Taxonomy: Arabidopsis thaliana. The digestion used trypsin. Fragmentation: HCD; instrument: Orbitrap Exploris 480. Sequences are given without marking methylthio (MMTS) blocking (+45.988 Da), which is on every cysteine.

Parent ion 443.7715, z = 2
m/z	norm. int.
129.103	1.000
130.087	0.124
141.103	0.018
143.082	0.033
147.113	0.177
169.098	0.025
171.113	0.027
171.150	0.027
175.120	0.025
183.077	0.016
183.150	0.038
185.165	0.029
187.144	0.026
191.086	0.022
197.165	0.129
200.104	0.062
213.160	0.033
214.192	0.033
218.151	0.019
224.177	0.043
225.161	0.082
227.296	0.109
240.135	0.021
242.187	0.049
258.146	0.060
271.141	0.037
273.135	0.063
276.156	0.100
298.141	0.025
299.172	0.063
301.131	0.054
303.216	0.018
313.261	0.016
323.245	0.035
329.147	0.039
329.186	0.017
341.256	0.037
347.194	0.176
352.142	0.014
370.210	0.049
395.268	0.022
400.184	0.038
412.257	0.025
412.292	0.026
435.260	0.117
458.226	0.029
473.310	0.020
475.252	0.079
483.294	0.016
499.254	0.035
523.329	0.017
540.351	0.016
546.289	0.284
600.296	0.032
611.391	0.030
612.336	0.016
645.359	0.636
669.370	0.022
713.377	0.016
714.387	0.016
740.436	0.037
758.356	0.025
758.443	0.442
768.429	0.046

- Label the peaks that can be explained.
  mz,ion
147.11,y1 +K
276.16,y2 +E
347.19,y3 +A
475.25,y4 +Q
546.29,y5 +A
645.36,y6 +V
758.44,y7 +L
242.19,b2 +KL
341.26,b3 +V
412.29,b4 +A
540.35,b5 +Q
611.39,b6 +A
740.44,b7 +E
129.10,y1-H2O
130.09,y1-NH3
258.15,y2-H2O
329.19,y3-H2O
458.23,y4-NH3
224.18,b2-H2O
225.16,b2-NH3
323.25,b3-H2O
395.27,b4-NH3
523.33,b5-NH3
214.19,a2
313.26,a3
435.26,precursor-NH3^2+
171.11,int. VA
185.17,int. LV-CO
200.10,int. AQ
213.16,int. LV
271.14,int. AQA
299.17,int. VAQ
329.15,int. QAE
370.21,int. VAQA
400.18,int. AQAE
412.26,int. LVAQ

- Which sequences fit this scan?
  KLVAQAEK [0.99]

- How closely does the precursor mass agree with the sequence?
  m/z calculated: 443.7715. Resulting error: +0.1 ppm.

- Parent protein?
  DEAD-box ATP-dependent RNA helicase 28 (RH28, Q9ZRZ8), residues 608 to 615 (shared; other genes: 4).

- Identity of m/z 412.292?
  It is b4 at m/z 412.292: the first 4 residues (KLVA), charge 1+.